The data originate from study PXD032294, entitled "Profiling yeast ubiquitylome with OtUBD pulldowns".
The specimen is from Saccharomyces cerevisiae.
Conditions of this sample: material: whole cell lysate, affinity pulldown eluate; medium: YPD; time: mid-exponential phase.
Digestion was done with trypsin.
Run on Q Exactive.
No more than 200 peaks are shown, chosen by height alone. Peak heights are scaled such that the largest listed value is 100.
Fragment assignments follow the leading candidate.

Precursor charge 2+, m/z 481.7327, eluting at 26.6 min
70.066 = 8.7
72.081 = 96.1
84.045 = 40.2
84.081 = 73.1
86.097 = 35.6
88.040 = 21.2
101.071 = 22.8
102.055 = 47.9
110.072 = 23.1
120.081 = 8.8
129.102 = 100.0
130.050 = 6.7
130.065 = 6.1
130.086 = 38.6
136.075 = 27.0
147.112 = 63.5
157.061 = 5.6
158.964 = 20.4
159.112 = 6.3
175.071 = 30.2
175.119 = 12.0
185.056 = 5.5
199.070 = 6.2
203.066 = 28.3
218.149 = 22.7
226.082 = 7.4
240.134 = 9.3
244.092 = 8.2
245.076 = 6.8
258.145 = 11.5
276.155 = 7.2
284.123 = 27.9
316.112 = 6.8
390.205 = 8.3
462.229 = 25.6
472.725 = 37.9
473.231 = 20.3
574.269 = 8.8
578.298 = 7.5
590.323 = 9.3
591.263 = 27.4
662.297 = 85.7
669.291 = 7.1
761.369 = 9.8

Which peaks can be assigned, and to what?
147.11: y1
276.16: y2
462.23: y3
590.32: y4
244.09: b2
129.10: y1-H2O
130.09: y1-NH3
258.15: y2-H2O
226.08: b2-H2O
669.29: b5-H2O
102.06: a1
472.73: precursor-H2O^2
84.05: immonium E-H2O
84.08: immonium K-NH3
473.23: precursor-H2O^2 isotope

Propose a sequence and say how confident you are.
#1 ENEKWEK (confident)

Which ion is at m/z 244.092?
m/z 244.092 represents b2, namely the first 2 residues (EN), charge 1+.

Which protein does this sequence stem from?
Multisite-specific tRNA:(cytosine-C(5))-methyltransferase (NCL1, P38205), residues 33 to 39.